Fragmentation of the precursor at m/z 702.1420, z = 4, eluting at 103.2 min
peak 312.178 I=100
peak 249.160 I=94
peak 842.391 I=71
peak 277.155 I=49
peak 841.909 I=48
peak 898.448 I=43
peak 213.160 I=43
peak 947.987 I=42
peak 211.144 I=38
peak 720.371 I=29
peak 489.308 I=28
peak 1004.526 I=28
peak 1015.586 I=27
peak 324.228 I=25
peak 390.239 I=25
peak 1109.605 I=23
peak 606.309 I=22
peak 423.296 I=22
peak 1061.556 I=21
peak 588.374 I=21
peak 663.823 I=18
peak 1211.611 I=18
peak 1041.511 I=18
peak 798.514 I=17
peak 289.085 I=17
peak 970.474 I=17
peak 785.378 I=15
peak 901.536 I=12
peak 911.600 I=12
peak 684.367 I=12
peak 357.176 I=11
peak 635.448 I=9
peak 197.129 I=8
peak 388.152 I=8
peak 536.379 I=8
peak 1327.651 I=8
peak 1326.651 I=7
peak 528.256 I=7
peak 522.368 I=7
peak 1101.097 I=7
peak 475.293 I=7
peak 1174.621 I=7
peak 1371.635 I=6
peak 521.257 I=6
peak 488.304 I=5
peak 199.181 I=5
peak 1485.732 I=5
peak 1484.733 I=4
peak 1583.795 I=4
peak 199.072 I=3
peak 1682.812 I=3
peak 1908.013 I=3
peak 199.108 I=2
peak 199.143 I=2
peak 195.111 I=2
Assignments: y_2 +HR 312.178, y_4 +TD 528.256, y_8 970.474, y_9 +A 1041.511, y_9²⁺ 521.257, y_11 +GL 1211.611, y_11²⁺ 606.309, y_12 +D 1326.651, y_12²⁺ 663.823, y_13²⁺ +L 720.371, y_15 +NE 1682.812, y_15²⁺ 841.909, y_16²⁺ +I 898.448, y_17²⁺ +V 947.987, y_18²⁺ +I 1004.526, y_20²⁺ +PL 1109.605, b_2 +YI 277.155, b_3 +L 390.239, b_4 +V 489.308, b_5 +V 588.374, b_7 +PL 798.514, b_8 +I 911.600, y_20-NH3²⁺ 1101.097, a_2 249.160, internal VP 197.129, internal VV 199.143, internal PL 211.144, internal LV 213.160, internal PLI 324.228, internal INE 357.176, internal VPLI 423.296, internal PLIVI 536.379, y_12 13C 1327.651
Peptide call: YILVVPLIVINELDGLAKGQETDHR (prob. 0.99)
Error: -1.7 ppm; Intensity explained: 77%; Protein match: Telomerase-binding protein EST1A (Smg6, P61406); Organism: Mus musculus; Neutral mass: 2804.539 Da; Residues the ladder does not order: Y1-I2, P6-L7, N11-E12, G15-L16, K18-E21, T22-D23, H24-R25

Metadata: Taxonomy: Mus musculus. Proteolytic enzyme: trypsin. Which instrument and fragmentation? Q Exactive HF-X and HCD.